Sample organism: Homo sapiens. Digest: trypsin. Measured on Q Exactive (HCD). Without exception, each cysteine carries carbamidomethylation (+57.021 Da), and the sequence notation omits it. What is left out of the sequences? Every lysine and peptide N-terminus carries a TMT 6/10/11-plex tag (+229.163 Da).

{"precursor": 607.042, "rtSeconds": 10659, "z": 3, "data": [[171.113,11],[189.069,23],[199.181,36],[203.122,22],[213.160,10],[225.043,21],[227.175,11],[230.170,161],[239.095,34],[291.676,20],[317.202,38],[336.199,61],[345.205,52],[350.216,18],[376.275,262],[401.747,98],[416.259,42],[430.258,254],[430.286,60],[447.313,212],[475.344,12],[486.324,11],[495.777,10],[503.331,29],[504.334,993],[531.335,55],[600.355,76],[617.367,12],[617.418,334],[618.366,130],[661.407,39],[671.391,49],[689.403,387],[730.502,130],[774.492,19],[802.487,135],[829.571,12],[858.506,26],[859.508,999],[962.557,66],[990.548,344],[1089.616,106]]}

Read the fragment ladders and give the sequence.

The precursor at m/z 607.042, charge 3+, has a neutral mass of 1818.104 Da.

y series, read from the C-terminus, starting from water plus a proton (19.018):
y1 376.275: +357.257 = K(+229.16)
y2 447.313: +71.038 = A
y3 504.334: +57.021 = G
y4 617.418: +113.084 = L/I
y5 730.502: +113.084 = L/I
y6 829.571: +99.069 = V
Remaining mass between the last y ion and MH+: 989.54 = residues left unassigned

Series: b; read from: N-terminus; start: a proton (1.007):
b1 317.202: +316.195 = S with the terminal +229.16
b2 430.286: +113.084 = L/I
b3 531.335: +101.049 = T
b4 618.366: +87.031 = S
b5 689.403: +71.037 = A
b6 802.487: +113.084 = L/I
b7 859.508: +57.021 = G
b8 990.548: +131.040 = M
b9 1089.616: +99.068 = V

Sequence matched: SITSALGMVLLGAK (theoretical mass 1818.105 Da). Telling L from I takes more than these masses.

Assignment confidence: 0.99
Annotated peaks:
internal-LG: 171.113
internal-GM: 189.069
internal-LL-CO: 199.181
internal-VL: 213.160
internal-LL: 227.175
cleaved tag: 230.170
b1: 317.202
y1: 376.275
b2: 430.286
y2: 447.313
y3-H2O: 486.324
y3: 504.334
b3: 531.335
b4-H2O: 600.355
y4: 617.418
b4: 618.366
a5: 661.407
b5-H2O: 671.391
b5: 689.403
y5: 730.502
a6: 774.492
b6: 802.487
y6: 829.571
b7: 859.508
a8: 962.557
b8: 990.548
b9: 1089.616